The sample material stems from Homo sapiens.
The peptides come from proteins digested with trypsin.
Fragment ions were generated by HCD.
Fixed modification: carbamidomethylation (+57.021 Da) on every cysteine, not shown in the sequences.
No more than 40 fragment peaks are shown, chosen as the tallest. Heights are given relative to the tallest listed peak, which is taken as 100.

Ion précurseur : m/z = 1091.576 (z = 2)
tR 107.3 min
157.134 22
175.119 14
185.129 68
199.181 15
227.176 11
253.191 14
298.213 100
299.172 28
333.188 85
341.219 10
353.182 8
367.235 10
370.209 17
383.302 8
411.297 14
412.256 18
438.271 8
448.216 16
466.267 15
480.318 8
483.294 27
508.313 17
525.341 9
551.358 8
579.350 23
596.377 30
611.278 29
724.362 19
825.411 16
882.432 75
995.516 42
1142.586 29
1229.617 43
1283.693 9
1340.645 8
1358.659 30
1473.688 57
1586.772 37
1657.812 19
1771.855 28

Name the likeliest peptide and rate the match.
1) ALLINALDESFLGTLYDGTR (secure, 99%)

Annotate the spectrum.
157.13: a_2
175.12: y_1
185.13: b_2
199.18: int. LL-CO
227.18: int. LL
298.21: b_3
299.17: int. INA
333.19: y_3
341.22: int. LIN
383.30: a_4
411.30: b_4
412.26: int. LINA
448.22: y_4
508.31: b_5-NH3
525.34: b_5
579.35: b_6-NH3
596.38: b_6
611.28: y_5
724.36: y_6
825.41: y_7
882.43: y_8
995.52: y_9
1142.59: y_10
1229.62: y_11
1283.69: b_12-NH3
1340.65: y_12-H2O
1358.66: y_12
1473.69: y_13
1586.77: y_14
1657.81: y_15
1771.86: y_16